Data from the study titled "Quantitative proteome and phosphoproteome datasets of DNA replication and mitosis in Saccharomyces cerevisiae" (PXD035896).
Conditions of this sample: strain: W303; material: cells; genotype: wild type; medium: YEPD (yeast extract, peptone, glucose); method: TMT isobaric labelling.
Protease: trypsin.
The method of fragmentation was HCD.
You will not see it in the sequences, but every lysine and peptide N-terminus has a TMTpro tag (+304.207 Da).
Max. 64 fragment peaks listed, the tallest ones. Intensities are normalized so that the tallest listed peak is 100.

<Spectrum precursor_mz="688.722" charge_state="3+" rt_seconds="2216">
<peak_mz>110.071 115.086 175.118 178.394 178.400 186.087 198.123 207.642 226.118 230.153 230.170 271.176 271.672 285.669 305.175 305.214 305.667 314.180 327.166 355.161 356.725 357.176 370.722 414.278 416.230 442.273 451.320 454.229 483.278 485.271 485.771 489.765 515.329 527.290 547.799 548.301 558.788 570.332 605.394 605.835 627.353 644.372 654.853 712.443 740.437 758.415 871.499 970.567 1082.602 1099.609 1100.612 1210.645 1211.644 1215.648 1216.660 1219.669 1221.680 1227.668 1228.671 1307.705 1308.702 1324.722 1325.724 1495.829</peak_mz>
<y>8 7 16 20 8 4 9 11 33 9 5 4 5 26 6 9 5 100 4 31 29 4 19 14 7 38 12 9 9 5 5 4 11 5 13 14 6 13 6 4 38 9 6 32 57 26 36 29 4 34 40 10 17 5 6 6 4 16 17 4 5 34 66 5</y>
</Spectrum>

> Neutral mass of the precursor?
By the relation M = (m/z − 1.00728) × 3, M is 2063.144 Da.

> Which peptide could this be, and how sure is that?
#1 HQGLPQEVLNENLLR (prob. 99%)

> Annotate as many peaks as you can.
110.071 is imm. H, 175.118 is y1, 186.087 is int QG, 198.123 is int PQ-CO, 226.118 is int PQ, 271.176 is y2-NH3, 285.669 is b2++, 305.175 is b3-H2O++, 305.214 is tag ion, 305.667 is b3-NH3++, 314.180 is b3++, 355.161 is int PQE, 357.176 is int QEV, 370.722 is b4++, 414.278 is a1, 442.273 is b1, 454.229 is int PQEV, 483.278 is b6++, 515.329 is y4, 547.799 is b7++, 548.301 is b7++ M+1, 570.332 is b2, 627.353 is b3, 644.372 is y5, 712.443 is a4, 740.437 is b4, 758.415 is y6, 871.499 is y7, 970.567 is y8, 1099.609 is y9, 1100.612 is y9 M+1, 1210.645 is y10-NH3, 1227.668 is y10, 1228.671 is y10 M+1, 1307.705 is y11-NH3, 1308.702 is y11-NH3 M+1, 1324.722 is y11